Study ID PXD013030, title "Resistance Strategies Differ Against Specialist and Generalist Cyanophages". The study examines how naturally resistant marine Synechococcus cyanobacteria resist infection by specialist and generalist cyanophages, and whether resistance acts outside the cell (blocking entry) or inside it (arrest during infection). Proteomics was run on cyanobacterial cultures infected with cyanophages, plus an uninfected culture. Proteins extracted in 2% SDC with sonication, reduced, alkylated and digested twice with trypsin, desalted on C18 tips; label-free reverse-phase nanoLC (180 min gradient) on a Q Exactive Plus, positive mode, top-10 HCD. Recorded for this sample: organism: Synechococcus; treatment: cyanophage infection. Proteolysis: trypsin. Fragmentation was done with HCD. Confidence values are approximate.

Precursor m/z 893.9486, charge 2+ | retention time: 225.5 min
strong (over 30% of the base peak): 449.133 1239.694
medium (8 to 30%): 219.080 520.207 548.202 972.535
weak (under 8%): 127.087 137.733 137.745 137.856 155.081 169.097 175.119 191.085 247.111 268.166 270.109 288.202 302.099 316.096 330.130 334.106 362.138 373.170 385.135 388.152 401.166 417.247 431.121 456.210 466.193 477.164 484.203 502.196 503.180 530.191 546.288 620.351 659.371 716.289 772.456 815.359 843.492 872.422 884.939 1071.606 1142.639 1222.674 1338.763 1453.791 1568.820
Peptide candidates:
1) M(+15.99)ADDVPAVEALLEELR: 0.99
Modifications: oxidation on M1; Formula: C76H127N19O28S; Monoisotopic mass: 1785.8819 Da; Mass error: +0.4 ppm; Intensity explained: 90%; Cleavages seen: 14 of 15; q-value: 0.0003; Observed mass: 1785.883 Da; Order not shown by the fragments: M1-A2
Fragment matches: 1239.694 y11 | 449.133 b4 | 520.207 a5 | 548.202 b5 | 219.080 b2 | 972.535 y8 | 484.203 b5-CH4SO | 334.106 b3 | 191.085 a2 | 843.492 y7 | 385.135 b4-CH4SO | 620.351 y11 2+ | 1071.606 y9 | 530.191 b5-H2O | 1142.639 y10 | 1338.763 y12 | 659.371 y5 | 1453.791 y13 | 1568.820 y14 | 401.166 int ADDV | 546.288 y4 | 431.121 b4-H2O | 772.456 y6 | 288.202 y2 | 417.247 y3 | 175.119 y1 | 316.096 b3-H2O | 155.081 b2-CH4SO | 302.099 int ADD | 716.289 b7 | 1222.674 y11-NH3 | 884.939 precursor-H2O 2+ | 169.097 int PA | 268.166 int VPA | 270.109 b3-CH4SO | 330.130 int DDV | 815.359 b8